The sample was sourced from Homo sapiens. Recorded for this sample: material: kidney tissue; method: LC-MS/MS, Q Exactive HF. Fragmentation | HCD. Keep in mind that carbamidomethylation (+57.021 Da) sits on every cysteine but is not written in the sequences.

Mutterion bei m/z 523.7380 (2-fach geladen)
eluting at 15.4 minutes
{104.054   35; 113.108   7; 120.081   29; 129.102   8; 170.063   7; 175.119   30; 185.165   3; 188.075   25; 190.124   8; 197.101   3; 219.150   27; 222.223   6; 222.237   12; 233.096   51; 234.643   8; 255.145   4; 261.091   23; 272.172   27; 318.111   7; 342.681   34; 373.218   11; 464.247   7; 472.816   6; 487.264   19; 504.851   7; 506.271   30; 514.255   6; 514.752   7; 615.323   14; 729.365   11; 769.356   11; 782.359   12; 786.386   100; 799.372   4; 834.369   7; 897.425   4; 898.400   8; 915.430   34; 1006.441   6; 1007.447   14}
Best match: MEGNQNTPR
How sure: 0.99
Modified residues: none | Chemical formula: C40H67N15O16S | Precursor mass error: +0.3 ppm | Matched intensity: 58% | Backbone bonds with an ion: 8 of 8 | Observed mass: 1045.461 Da | Order not fixed by the main ion series: none
Ions assigned:
{104.054   35 <Imm-M>; 113.108   7 <?>; 120.081   29 <?>; 129.102   8 <?>; 170.063   7 <?>; 175.119   30 <y1>; 185.165   3 <?>; 188.075   25 <?>; 190.124   8 <?>; 197.101   3 <?>; 219.150   27 <?>; 222.223   6 <?>; 222.237   12 <?>; 233.096   51 <a2>; 234.643   8 <?>; 255.145   4 <y2-NH3>; 261.091   23 <b2>; 272.172   27 <y2>; 318.111   7 <b3>; 342.681   34 <?>; 373.218   11 <y3>; 464.247   7 <?>; 472.816   6 <?>; 487.264   19 <y4>; 504.851   7 <?>; 506.271   30 <?>; 514.255   6 <?>; 514.752   7 <?>; 615.323   14 <y5>; 729.365   11 <y6>; 769.356   11 <y7-NH3>; 782.359   12 <?>; 786.386   100 <y7>; 799.372   4 <?>; 834.369   7 <?>; 897.425   4 <y8-H2O>; 898.400   8 <y8-NH3>; 915.430   34 <y8>; 1006.441   6 <?>; 1007.447   14 <?>}